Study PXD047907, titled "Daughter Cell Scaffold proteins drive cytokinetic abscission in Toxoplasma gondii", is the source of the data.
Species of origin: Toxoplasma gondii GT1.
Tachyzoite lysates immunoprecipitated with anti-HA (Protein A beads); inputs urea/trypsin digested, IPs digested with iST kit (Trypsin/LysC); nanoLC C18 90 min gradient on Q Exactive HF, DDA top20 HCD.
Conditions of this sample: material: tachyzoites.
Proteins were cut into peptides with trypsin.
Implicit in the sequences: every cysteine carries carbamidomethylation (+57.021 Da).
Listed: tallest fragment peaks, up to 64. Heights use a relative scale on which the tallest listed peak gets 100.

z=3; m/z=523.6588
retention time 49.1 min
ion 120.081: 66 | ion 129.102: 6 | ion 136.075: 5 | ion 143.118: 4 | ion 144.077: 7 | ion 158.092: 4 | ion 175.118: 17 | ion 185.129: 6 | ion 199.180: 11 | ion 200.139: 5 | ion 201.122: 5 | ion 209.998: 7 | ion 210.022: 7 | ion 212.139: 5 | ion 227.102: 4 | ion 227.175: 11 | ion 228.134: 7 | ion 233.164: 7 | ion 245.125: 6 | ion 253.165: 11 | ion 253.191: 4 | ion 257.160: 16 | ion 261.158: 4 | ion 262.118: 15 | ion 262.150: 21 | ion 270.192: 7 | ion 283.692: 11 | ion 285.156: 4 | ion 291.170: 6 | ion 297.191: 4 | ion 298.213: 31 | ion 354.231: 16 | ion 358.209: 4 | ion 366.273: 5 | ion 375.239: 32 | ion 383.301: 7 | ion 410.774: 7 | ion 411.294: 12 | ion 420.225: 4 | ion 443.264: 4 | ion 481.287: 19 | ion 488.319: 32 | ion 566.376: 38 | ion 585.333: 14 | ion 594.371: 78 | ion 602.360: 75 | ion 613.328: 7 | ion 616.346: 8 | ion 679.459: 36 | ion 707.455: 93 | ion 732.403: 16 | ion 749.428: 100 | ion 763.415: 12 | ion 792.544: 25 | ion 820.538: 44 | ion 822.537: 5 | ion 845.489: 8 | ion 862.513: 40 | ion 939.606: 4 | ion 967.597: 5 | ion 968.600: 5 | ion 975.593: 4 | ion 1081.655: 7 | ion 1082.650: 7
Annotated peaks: 175.118 (y1) | 262.150 (y2) | 488.319 (y4) | 602.360 (y5) | 749.428 (y6) | 862.513 (y7) | 975.593 (y8) | 270.192 (b2) | 481.287 (b5) | 594.371 (b6) | 707.455 (b7) | 354.231 (b7^2+) | 820.538 (b8) | 410.774 (b8^2+) | 967.597 (b9) | 1081.655 (b10) | 158.092 (y1-17) | 245.125 (y2-17) | 358.209 (y3-17) | 585.333 (y5-17) | 732.403 (y6-17) | 845.489 (y7-17) | 253.165 (b2-17) | 566.376 (a6) | 679.459 (a7) | 792.544 (a8) | 939.606 (a9) | 199.180 (int(IL-28)) | 200.139 (int(NL-28)) | 201.122 (int(LS)) | 227.175 (int(IL)) | 228.134 (int(NL)) | 233.164 (int(LF-28)) | 261.158 (int(LF)) | 262.118 (int(FN)) | 120.081 (imm F) | 968.600 (b9 isotope) | 1082.650 (b10 isotope)
Best match: LRPGGILLFNLLSR
Confidence: 99%
Chemical formula: C73H125N21O17 | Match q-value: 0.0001 | Protein: Methyltransferase domain-containing protein (TGGT1_213740, S7UPB0) | Organism: Toxoplasma gondii | Order taken from the database: L1-R2, P3-G5